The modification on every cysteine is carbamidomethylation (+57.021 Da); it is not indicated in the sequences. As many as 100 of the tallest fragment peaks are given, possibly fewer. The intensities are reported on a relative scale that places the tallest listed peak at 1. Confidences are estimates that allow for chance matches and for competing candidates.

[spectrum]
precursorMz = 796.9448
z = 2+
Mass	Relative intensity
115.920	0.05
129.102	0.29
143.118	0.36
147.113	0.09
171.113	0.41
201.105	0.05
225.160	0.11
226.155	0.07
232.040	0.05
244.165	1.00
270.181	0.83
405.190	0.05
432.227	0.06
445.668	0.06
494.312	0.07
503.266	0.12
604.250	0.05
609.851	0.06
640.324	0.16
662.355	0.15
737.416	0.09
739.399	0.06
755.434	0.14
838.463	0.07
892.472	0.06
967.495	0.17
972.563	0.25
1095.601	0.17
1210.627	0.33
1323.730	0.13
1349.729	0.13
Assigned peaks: 147.113 (y1); 244.165 (y2); 432.227 (y4); 503.266 (y5); 640.324 (y6); 739.399 (y7); 838.463 (y8); 967.495 (y9); 1095.601 (y10); 1210.627 (y11); 1323.730 (y12); 662.355 (y12++); 171.113 (b2); 270.181 (b3); 755.434 (b7); 609.851 (b12++); 1349.729 (b13); 129.102 (y1-H2O); 226.155 (y2-H2O); 737.416 (b7-H2O); 143.118 (a2)
Candidates: {"GIVLDKEVVHAGMPK": "99%"}
Mods: none | Formula: C71H121N19O20S | Theoretical neutral mass: 1591.8756 Da | Intensity explained: 86% | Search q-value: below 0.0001 | From protein: Archaeal thermosome (ths5, A0A060HJE7) | Location: 223-237 | Organism: Nitrososphaera viennensis | Observed mass: 1591.875 Da

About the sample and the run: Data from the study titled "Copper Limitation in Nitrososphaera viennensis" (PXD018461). The specimen is from Nitrososphaera viennensis EN76. Sample details: strain: EN76; material: cells; treatment: copper limitation (TETA chelator); time: 13 days; extract: TRIzol protein extract. Digest: trypsin. The instrument was Q Exactive Plus. Fragments with a clear isotope pattern were recalculated as singly charged ions.